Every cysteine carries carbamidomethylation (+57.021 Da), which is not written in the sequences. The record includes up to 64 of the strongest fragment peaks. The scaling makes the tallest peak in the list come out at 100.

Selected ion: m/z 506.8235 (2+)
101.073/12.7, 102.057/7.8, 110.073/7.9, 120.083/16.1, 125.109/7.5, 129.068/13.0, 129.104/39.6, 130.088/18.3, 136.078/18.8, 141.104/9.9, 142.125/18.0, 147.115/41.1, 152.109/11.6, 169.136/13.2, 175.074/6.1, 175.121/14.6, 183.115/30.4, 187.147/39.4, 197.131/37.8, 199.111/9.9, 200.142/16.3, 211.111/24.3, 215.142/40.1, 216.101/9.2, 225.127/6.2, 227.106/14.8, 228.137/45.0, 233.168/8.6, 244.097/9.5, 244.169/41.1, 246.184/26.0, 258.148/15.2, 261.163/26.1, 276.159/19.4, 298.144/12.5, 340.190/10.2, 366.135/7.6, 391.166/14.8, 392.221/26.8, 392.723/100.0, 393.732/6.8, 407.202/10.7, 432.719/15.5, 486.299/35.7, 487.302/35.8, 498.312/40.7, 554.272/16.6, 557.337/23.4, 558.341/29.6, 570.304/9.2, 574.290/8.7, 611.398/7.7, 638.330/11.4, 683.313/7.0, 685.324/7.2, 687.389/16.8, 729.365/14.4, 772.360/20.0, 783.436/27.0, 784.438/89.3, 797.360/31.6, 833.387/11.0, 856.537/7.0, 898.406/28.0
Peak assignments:
498.31	b4
175.12	y1
611.40	b5
856.54	y7
Assignment: RVIEILNR
How sure: 90%
Alternative assignments: -
PTMs: none | Monoisotopic mass: 1011.6189 Da | Precursor error: +13.4 ppm | Explained intensity: 5% | Bonds covered: 4 of 7 | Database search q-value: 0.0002 | Measured neutral mass: 1011.632 Da

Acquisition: The sample: material: bacterial cells; medium: meat simulation medium; time: exponential growth phase. Digest: trypsin. Setup: Q Exactive HF-X, HCD.